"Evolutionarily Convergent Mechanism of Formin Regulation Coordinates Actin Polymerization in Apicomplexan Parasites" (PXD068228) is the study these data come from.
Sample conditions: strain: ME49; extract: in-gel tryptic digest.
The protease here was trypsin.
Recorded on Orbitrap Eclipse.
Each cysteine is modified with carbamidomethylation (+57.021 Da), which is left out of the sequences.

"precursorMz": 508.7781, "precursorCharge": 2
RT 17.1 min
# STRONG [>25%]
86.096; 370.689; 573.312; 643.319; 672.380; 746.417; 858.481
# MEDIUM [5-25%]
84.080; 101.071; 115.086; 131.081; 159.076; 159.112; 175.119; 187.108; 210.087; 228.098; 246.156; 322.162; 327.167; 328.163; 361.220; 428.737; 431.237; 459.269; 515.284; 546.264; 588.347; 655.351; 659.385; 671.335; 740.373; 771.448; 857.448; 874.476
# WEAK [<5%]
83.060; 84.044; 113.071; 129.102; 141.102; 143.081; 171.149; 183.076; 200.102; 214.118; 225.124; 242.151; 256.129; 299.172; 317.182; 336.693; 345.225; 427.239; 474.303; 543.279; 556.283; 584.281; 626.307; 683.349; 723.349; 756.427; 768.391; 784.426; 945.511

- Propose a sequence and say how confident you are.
  1. ASSVVNNVAR - near certain

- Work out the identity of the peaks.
  175.119	y1
246.156	y2
345.225	y3
459.269	y4
573.312	y5
672.380	y6
336.693	y6++
771.448	y7
858.481	y8
945.511	y9
159.076	b2
556.283	y5-NH3
655.351	y6-NH3
228.098	b3-H2O
327.167	b4-H2O
131.081	a2
159.112	internal SV-CO
187.108	internal SV
214.118	internal VN
328.163	internal VNN

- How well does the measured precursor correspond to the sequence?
  By calculation the m/z is 508.7778, which means an error of +0.6 ppm.

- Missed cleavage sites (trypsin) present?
  None were missed.